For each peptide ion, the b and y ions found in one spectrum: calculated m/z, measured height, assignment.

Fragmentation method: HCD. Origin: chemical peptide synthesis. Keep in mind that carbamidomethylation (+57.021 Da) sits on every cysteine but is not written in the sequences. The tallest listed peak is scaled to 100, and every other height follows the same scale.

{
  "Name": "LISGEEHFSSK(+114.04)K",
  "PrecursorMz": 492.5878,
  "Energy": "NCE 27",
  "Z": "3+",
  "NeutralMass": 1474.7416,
  "ms2": [[147.113, 1, "y1"], [227.175, 6, "b2"], [424.225, 2, "y6(2+)"], [476.283, 1, "y3"], [488.746, 2, "y7(2+)"], [553.267, 1, "y8(2+)"], [563.315, 3, "y4"], [581.778, 6, "y9(2+)"], [625.294, 100, "y10(2+)"], [681.836, 12, "y11(2+)"], [710.383, 4, "y5"], [847.442, 2, "y6"]]
}

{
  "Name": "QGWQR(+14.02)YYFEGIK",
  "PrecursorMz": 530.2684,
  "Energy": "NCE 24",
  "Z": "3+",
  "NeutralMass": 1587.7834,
  "ms2": [[147.113, 18, "y1"], [186.087, 6, "b2"], [260.197, 2, "y2"], [297.168, 7, "y5(2+)"], [317.218, 20, "y3"], [372.167, 13, "b3"], [378.700, 3, "y6(2+)"], [446.261, 21, "y4"], [460.232, 2, "y7(2+)"], [498.738, 2, "b7(2+)"], [545.290, 100, "y8(2+)"], [593.329, 85, "y5"], [609.319, 74, "y9(2+)"], [636.793, 2, "b9(2+)"], [665.304, 3, "b10(2+)"], [702.359, 38, "y10(2+)"], [721.846, 3, "b11(2+)"], [730.870, 45, "y11(2+)"], [756.393, 35, "y6"], [919.456, 13, "y7"]]
}

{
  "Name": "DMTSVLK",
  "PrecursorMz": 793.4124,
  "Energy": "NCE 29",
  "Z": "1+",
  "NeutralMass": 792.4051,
  "ms2": [[147.113, 15, "y1"], [260.197, 100, "y2"], [435.154, 23, "b4"], [446.297, 26, "y4"], [534.223, 97, "b5"], [547.345, 31, "y5"], [647.307, 36, "b6"], [678.385, 85, "y6"]]
}

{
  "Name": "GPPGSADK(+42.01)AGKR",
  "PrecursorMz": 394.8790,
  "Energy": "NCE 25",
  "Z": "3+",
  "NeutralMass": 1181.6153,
  "ms2": [[155.081, 12, "b2"], [175.119, 2, "y1"], [360.235, 1, "y3"], [394.225, 1, "y7(2+)"], [431.272, 1, "y4"], [437.741, 3, "y8(2+)"], [466.251, 9, "y9(2+)"], [514.778, 100, "y10(2+)"], [601.378, 3, "y5"], [716.405, 2, "y6"], [787.442, 1, "y7"], [874.474, 2, "y8"], [931.496, 3, "y9"]]
}